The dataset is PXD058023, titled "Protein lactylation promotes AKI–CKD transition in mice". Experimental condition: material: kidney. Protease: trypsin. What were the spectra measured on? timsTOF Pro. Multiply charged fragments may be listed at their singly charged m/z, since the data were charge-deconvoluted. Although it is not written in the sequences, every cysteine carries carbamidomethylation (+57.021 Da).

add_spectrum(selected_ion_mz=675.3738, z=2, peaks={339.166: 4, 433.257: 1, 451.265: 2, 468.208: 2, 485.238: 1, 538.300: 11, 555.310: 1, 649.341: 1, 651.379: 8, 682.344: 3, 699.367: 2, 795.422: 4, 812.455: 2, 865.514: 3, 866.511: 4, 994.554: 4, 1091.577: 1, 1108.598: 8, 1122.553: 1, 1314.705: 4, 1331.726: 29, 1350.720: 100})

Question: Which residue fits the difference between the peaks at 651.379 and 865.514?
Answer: The two peaks differ by 214.135; this matches lysine (K) with hydroxyisobutyrylation, residue mass 214.132.

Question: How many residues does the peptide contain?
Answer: Number of residues: 10.

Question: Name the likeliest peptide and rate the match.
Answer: {"QLNEK(hib)ISLYR": 0.90}

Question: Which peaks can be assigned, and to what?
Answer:
  339.166 b3-NH3+
  433.257 y6++
  451.265 y3+
  468.208 b4-NH3+
  485.238 b4+
  538.300 y4+
  651.379 y5+
  682.344 b5-NH3+
  699.367 b5+
  795.422 b6-NH3+
  812.455 b6+
  865.514 y6+
  994.554 y7+
  1091.577 y8-NH3+
  1108.598 y8+